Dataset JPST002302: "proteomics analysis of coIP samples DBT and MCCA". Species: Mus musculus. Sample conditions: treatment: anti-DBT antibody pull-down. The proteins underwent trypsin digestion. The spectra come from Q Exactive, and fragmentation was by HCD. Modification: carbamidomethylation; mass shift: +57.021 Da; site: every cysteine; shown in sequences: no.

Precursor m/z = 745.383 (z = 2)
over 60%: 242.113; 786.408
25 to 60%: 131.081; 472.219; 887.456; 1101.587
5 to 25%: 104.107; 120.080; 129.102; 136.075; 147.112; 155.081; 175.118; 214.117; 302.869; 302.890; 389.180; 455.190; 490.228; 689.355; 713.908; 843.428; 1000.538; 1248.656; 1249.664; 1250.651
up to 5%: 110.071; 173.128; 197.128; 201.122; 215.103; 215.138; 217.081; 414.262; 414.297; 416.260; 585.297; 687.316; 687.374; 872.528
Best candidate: (+26)-SQFTITPGSEQIR
Conf.: probable, 85%
Mods: an acetaldehyde adduct on the N-terminus | Theoretical neutral mass: 1488.7573 Da | Intensity explained: 74% | Bond coverage: 8 of 12 | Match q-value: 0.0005 | Protein: Aconitate hydratase, mitochondrial (Aco2, Q99KI0) | Residues: 412-424 | Measured neutral mass: 1488.751 Da
Identified fragments:
| m/z | ion |
|---|---|
| 120.08 | imm. F |
| 155.08 | internal-PG |
| 175.12 | y1 |
| 197.13 | internal-TI-H2O |
| 214.12 | a2 |
| 215.14 | internal-TI |
| 217.08 | internal-SE |
| 242.11 | b2 |
| 389.18 | b3 |
| 416.26 | y3 |
| 472.22 | b4-H2O |
| 490.23 | b4 |
| 585.30 | b5-H2O |
| 689.36 | y6 |
| 786.41 | y7 |
| 887.46 | y8 |
| 1000.54 | y9 |
| 1101.59 | y10 |
| 1248.66 | y11 |
| 1249.66 | y11 13C |